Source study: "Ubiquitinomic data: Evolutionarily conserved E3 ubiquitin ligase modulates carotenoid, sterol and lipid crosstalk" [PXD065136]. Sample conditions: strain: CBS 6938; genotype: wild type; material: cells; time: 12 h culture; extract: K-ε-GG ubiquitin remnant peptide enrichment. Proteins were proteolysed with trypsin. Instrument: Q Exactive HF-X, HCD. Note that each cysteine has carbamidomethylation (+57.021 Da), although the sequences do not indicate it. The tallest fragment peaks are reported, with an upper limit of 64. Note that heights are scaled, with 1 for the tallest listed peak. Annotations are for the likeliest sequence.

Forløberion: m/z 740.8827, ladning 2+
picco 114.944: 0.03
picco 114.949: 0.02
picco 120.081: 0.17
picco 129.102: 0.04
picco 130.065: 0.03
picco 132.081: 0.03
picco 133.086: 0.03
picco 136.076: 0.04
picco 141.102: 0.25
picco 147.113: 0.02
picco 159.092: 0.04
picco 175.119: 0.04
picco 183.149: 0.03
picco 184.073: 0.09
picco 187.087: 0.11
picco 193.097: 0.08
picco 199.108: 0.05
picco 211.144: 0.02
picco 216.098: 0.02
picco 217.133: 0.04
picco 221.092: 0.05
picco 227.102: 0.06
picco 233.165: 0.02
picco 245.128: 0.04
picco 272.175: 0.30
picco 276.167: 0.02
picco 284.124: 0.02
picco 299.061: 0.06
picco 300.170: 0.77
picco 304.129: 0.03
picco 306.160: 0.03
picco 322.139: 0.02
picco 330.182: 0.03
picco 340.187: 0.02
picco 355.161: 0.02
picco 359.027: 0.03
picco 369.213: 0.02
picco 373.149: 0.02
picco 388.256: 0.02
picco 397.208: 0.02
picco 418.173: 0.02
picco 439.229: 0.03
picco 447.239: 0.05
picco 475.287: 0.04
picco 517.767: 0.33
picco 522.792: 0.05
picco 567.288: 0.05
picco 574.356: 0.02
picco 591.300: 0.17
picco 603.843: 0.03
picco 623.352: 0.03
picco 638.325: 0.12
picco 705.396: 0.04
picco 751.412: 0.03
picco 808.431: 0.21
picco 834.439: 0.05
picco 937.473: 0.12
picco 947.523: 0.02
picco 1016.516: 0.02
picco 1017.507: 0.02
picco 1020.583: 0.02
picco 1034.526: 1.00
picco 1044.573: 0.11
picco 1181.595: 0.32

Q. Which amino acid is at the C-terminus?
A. Arginine [R].

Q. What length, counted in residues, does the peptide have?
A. 12 residues.

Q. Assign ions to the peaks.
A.
| m/z | ion |
|---|---|
| 175.119 | y1 |
| 276.167 | y2 |
| 439.229 | y3 |
| 567.288 | y4 |
| 638.325 | y5 |
| 751.412 | y6 |
| 808.431 | y7 |
| 937.473 | y8 |
| 1034.526 | y9 |
| 517.767 | y9²⁺ |
| 1181.595 | y10 |
| 591.300 | y10²⁺ |
| 300.170 | b2 |
| 447.239 | b3 |
| 1016.516 | y9-H2O |
| 1017.507 | y9-NH3 |
| 272.175 | a2 |
| 199.108 | PE-CO internal |
| 217.133 | FP-CO internal |
| 227.102 | PE internal |
| 245.128 | FP internal |
| 284.124 | PEG internal |
| 397.208 | PEGL internal |
| 120.081 | imm(F) |
| 136.076 | imm(Y) |
| 159.092 | imm(W) |

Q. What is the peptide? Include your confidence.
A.
1. LWFPEGLAQYTR	very strong, 99%

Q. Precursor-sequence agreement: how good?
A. Theoretical m/z 740.8828; mass error -0.1 ppm.